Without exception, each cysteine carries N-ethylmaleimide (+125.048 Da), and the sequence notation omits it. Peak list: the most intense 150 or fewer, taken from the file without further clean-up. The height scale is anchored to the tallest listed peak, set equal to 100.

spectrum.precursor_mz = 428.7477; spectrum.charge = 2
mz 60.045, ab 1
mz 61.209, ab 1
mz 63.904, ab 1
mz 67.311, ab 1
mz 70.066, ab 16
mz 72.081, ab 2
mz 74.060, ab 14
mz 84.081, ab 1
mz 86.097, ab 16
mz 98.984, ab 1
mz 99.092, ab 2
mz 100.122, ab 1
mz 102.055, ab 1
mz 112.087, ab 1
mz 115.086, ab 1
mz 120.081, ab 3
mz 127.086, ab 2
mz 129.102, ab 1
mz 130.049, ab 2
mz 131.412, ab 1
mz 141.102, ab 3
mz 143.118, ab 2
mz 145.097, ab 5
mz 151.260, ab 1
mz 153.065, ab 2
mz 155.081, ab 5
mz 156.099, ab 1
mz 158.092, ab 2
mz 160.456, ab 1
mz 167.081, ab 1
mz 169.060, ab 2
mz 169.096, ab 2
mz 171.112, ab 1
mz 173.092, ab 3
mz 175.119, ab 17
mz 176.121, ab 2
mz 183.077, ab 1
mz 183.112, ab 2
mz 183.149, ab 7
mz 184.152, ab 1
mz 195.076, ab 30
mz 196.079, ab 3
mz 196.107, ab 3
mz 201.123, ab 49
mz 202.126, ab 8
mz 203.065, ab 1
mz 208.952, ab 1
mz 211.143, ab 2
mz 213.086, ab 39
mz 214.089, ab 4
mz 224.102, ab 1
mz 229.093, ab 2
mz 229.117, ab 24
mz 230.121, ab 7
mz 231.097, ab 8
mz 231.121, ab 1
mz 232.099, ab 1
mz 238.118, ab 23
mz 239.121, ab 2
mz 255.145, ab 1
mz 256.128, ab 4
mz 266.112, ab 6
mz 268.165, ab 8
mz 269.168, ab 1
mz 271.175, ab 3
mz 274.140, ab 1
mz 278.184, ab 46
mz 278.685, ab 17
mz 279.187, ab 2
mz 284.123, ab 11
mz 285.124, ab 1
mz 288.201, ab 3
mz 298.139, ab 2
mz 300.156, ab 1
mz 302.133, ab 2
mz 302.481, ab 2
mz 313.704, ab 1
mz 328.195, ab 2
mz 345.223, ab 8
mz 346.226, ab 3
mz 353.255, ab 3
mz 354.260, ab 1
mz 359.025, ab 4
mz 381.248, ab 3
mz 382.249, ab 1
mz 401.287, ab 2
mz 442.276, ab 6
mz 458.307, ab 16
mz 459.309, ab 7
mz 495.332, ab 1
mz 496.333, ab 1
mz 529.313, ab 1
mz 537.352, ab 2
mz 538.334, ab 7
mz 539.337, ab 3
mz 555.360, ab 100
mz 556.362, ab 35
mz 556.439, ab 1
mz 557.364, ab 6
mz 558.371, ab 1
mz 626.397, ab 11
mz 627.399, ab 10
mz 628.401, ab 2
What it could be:
1. (ac)-STAPGLLR (very strong)
Molecular formula: C37H65N11O12; Monoisotopic mass: 855.4814 Da; Precursor mass error: -0.7 ppm; Explained intensity: 63%; Bond coverage: 7 of 7; Protein: Tripartite motif-containing protein 72 (Trim72, A0JPQ4); Protein positions: 2-9
Explained peaks:
60.045 imm S
70.066 imm P
74.060 imm T
86.097 imm L/I
102.055 a1
112.087 imm R-17
127.086 internal PG-28
130.049 b1
141.102 internal AP-28
143.118 internal GL-28
145.097 internal TA-28
155.081 internal PG
158.092 y1-17
169.096 internal AP
171.112 internal GL
173.092 internal TA
175.119 y1
176.121 y1 M+1
213.086 b2-18
214.089 b2-18 M+1
231.097 b2
232.099 b2 M+1
268.165 internal PGL
269.168 internal PGL M+1
271.175 y2-17
274.140 a3
278.184 y5^2
278.685 y5^2 M+1
279.187 y5^2 M+2
284.123 b3-18
285.124 b3-18 M+1
288.201 y2
302.133 b3
313.704 y6^2
381.248 internal PGLL
382.249 internal PGLL M+1
401.287 y3
458.307 y4
459.309 y4 M+1
538.334 y5-17
539.337 y5-17 M+1
555.360 y5
556.362 y5 M+1
557.364 y5 M+2
558.371 y5 M+3
626.397 y6

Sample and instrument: The sample derives from Rattus norvegicus. Enzyme used for proteolysis: trypsin. Spectra were acquired on Q Exactive HF.